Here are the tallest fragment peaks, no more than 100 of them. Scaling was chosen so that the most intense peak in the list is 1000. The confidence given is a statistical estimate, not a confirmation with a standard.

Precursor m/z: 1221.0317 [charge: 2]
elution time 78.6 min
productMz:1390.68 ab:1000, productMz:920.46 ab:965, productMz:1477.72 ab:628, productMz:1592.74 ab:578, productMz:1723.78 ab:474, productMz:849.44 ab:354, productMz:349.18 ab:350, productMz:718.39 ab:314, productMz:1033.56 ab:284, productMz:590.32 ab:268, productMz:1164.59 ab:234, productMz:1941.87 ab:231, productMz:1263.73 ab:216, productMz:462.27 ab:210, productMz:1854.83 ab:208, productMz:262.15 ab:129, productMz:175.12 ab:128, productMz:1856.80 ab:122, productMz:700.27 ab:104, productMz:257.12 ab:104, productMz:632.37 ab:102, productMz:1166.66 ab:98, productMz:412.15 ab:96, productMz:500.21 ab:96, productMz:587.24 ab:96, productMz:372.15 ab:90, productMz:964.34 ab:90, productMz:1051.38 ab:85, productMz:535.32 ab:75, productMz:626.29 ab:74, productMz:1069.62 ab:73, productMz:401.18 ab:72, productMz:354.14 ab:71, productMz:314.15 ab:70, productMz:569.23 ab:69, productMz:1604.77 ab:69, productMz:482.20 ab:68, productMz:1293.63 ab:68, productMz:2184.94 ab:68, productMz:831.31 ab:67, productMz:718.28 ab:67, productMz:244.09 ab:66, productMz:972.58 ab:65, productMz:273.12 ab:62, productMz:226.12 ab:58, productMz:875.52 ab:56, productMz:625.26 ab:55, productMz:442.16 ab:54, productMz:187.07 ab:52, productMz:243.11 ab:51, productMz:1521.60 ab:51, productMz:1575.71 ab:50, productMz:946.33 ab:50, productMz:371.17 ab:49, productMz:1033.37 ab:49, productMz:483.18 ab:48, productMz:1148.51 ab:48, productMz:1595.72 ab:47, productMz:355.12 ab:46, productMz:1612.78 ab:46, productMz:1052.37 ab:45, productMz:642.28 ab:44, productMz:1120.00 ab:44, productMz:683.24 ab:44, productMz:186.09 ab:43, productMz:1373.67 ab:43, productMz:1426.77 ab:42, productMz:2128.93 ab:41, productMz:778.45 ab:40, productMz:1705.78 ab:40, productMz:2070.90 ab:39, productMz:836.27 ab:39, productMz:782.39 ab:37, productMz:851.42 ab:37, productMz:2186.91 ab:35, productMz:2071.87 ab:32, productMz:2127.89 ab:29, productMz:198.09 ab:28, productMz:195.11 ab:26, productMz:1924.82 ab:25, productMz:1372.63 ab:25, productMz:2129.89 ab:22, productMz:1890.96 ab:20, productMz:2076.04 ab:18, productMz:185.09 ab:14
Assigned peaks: 175.12 y(1), 262.15 y(2), 349.18 y(3), 462.27 y(4), 590.32 y(5), 920.46 y(8), 1164.59 y(10), 1293.63 y(11), 1390.68 y(12), 1477.72 y(13), 1592.74 y(14), 1723.78 y(15), 1854.83 y(16), 1941.87 y(17), 2070.90 y(18), 2184.94 y(20), 257.12 b(3), 314.15 b(4), 371.17 b(5), 500.21 b(6), 587.24 b(7), 718.28 b(8), 964.34 b(10), 1051.38 b(11), 1521.60 b(15), 1373.67 y(12)-NH3, 1575.71 y(14)-NH3, 1705.78 y(15)-H2O, 1924.82 y(17)-NH3, 354.14 b(5)-NH3, 482.20 b(6)-H2O, 483.18 b(6)-NH3, 569.23 b(7)-H2O, 700.27 b(8)-H2O, 831.31 b(9)-H2O, 1033.37 b(11)-H2O, 185.09 int(SP), 186.09 int(QG), 187.07 int(GE), 243.11 int(QGG), 244.09 int(GGE), 372.15 int(QGGE)
Top hit: GAQGGESMMDSPEMIAMQQLSSR
Confidence: confident
Formula: C96H161N29O37S4; Cleavages seen: 17 of 22; Protein's organism: Mus musculus; Precursor neutral mass: 2440.049 Da; Order taken from the database: G1-Q3, M14-I15, A16-Q18

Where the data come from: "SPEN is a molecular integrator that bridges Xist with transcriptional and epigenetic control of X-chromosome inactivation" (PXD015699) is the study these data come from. The sample was taken from Mus musculus. The sample: material: nuclear extract; extract: GFP-trap immunoprecipitate. Proteins were proteolysed with trypsin. The spectra come from Q Exactive HF-X, and fragmentation was by HCD.